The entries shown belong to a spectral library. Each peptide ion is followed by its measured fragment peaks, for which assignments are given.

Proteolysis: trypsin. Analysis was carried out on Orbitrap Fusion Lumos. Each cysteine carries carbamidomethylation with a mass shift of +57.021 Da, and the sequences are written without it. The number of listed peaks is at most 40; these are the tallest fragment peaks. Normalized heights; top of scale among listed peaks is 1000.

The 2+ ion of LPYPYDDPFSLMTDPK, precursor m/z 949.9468
129.10: 112 <y(1)-H2O>
136.08: 427 <immonium Y>
147.11: 105 <y(1)>
156.08: 50
183.15: 411 <a(2)>
211.14: 452 <b(2)>
226.15: 146 <y(2)-H2O>
233.13: 499 <int PY-CO>
244.16: 1000 <y(2)>
261.12: 260 <int PY>
314.15: 49 <int PFS-H2O>
332.16: 71 <int PFS>
356.19: 75 <b(3)-H2O>
374.21: 111 <b(3)>
376.15: 193 <int PYD>
427.23: 52
460.24: 74 <y(4)>
491.18: 567 <int PYDD>
576.28: 50 <int PFSLM>
591.28: 101 <y(5)>
636.27: 50
654.25: 49
704.37: 53 <y(6)>
735.30: 53 <int PYDDPF>
774.35: 77
791.40: 64 <y(7)>
792.36: 334
822.34: 61
864.38: 75 <b(7)>
907.40: 63
917.40: 71
935.41: 103
1035.51: 595 <y(9)>
1150.54: 159 <y(10)>
1264.54: 63
1265.56: 105 <y(11)>
1282.53: 281
1428.61: 80
1446.60: 66
1525.69: 378 <y(13)>
Confidence: 0.99

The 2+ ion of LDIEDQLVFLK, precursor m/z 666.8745
120.08: 63 <immonium F>
129.10: 94 <y(1)-H2O>
130.09: 92 <y(1)-NH3>
147.11: 280 <y(1)>
183.11: 227
201.12: 596 <a(2)>
215.14: 163 <int IE-CO>
229.12: 646 <b(2)>
243.13: 155 <int IE>
244.09: 87 <int DQ>
247.14: 67 <int VF>
260.20: 223 <y(2)>
296.20: 76
341.22: 63 <int QLV>
342.20: 95 <b(3)>
355.12: 146 <int EDQ-H2O>
357.18: 174 <int DQL>
358.16: 115 <int DIE>
360.23: 64 <int LVF>
373.13: 145 <int EDQ>
407.26: 801 <y(3)>
456.24: 157 <int DQLV>
468.20: 61
486.22: 254 <int IEDQ>
506.33: 325 <y(4)>
567.28: 67
585.28: 185
603.32: 76
619.41: 182 <y(5)>
714.33: 119 <b(6)>
730.45: 70 <y(6)-NH3>
732.36: 117
747.48: 237 <y(6)>
862.50: 792 <y(7)>
973.54: 93 <y(8)-H2O>
974.53: 66 <y(8)-NH3>
991.54: 1000 <y(8)>
1104.63: 416 <y(9)>
1219.66: 235 <y(10)>
1745.85: 254
Confidence: 0.99

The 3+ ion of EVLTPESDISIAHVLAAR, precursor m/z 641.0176
175.12: 38 <y(1)>
183.11: 90
187.14: 56 <int LT-CO>
199.11: 102 <int TP>
201.12: 346 <a(2)>
211.11: 61 <b(2)-H2O>
215.14: 91 <int LT>
227.10: 113 <int PE>
229.12: 209 <b(2)>
314.13: 55 <int PES>
317.19: 51 <y(3)>
324.19: 83 <b(3)-H2O>
342.20: 72 <b(3)>
407.23: 25
411.15: 31
425.24: 107 <b(4)-H2O>
429.16: 228 <int PESD>
430.28: 115 <y(4)>
443.25: 36 <b(4)>
514.25: 67
529.35: 111 <y(5)>
530.21: 27
542.25: 63 <int PESDI>
611.27: 39
666.40: 242 <y(6)>
737.44: 353 <y(7)>
795.40: 25
850.53: 149 <y(8)>
937.56: 500 <y(9)>
950.46: 47
1050.65: 176 <y(10)>
1165.67: 103 <y(11)>
1252.70: 420 <y(12)>
1381.74: 198 <y(13)>
1442.78: 35
1460.78: 59 <y(14)-H2O>
1478.79: 1000 <y(14)>
1561.84: 26 <y(15)-H2O>
1579.84: 171 <y(15)>
1674.91: 32 <y(16)-H2O>
Confidence: 0.99

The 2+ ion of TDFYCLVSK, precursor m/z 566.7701
110.07: 546
120.08: 1000 <immonium F>
129.07: 181
129.10: 128 <y(1)-H2O>
136.08: 262 <immonium Y>
147.11: 133 <y(1)>
171.08: 422
189.09: 407 <a(2)>
217.08: 610 <b(2)>
226.12: 140
234.14: 385 <y(2)>
235.11: 143
274.12: 161 <int CL>
283.14: 198
311.11: 186
324.10: 203 <int YC>
333.21: 278 <y(3)>
364.15: 113 <b(3)>
373.19: 149 <int CLV>
380.16: 108
437.18: 266 <int YCL>
446.30: 201 <y(4)>
471.17: 309 <int FYC>
584.25: 111 <int FYCL>
606.33: 560 <y(5)>
769.39: 807 <y(6)>
790.35: 169
806.36: 104
823.39: 133
834.36: 160
861.38: 261
877.40: 248
905.39: 277
916.46: 275 <y(7)>
917.46: 411
935.40: 248
963.40: 446
1006.44: 145
1031.49: 177 <y(8)>
1034.44: 359
Confidence: 0.99

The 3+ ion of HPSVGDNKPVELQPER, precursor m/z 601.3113
110.07: 258 <immonium H>
129.10: 125
159.09: 288
169.13: 99
175.12: 255 <y(1)>
226.12: 101 <int QP>
235.12: 277 <b(2)>
257.16: 51
303.21: 257
326.17: 53 <int PVE>
328.19: 75
373.25: 485
380.16: 51
384.19: 49 <y(3)-NH3>
401.22: 127 <y(3)>
456.21: 50
529.27: 86 <y(4)>
564.30: 85
575.26: 75 <b(6)-H2O>
584.34: 83
593.27: 56 <b(6)>
642.36: 182 <y(5)>
727.36: 44
740.89: 41 <y(13) 2+>
771.40: 281 <y(6)>
784.39: 188
817.39: 82 <b(8)-H2O>
832.93: 98 <y(15) 2+>
840.40: 98
841.41: 177
842.41: 325
870.47: 189 <y(7)>
967.52: 1000 <y(8)>
1028.49: 52
1085.51: 67
1182.53: 47
1381.70: 73 <y(12)>
1664.86: 48 <y(15)>
1665.85: 99
1783.91: 139
Confidence: 0.99

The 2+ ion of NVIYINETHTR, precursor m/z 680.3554
120.08: 34
129.10: 90
136.08: 66 <immonium Y>
147.11: 105
169.10: 42
175.12: 53 <y(1)>
177.10: 30
186.12: 798 <a(2)>
187.14: 71
214.12: 597 <b(2)>
215.14: 45
249.16: 120 <int IY-CO>
276.17: 52 <y(2)>
277.15: 77 <int IY>
289.19: 28
294.18: 98
317.18: 52
327.20: 284 <b(3)>
351.20: 430
387.19: 109
413.22: 41 <y(3)>
421.17: 28
448.22: 36
466.23: 237
490.27: 37 <b(4)>
506.26: 110
514.27: 105 <y(4)>
516.25: 84
534.26: 28 <b(9)-NH3 2+>
574.30: 39
579.31: 30
636.33: 30
643.32: 68 <y(5)>
662.35: 67
757.36: 456 <y(6)>
853.42: 46 <y(7)-NH3>
870.44: 531 <y(7)>
1016.47: 53 <y(8)-NH3>
1033.50: 1000 <y(8)>
1146.59: 621 <y(9)>
Confidence: 0.99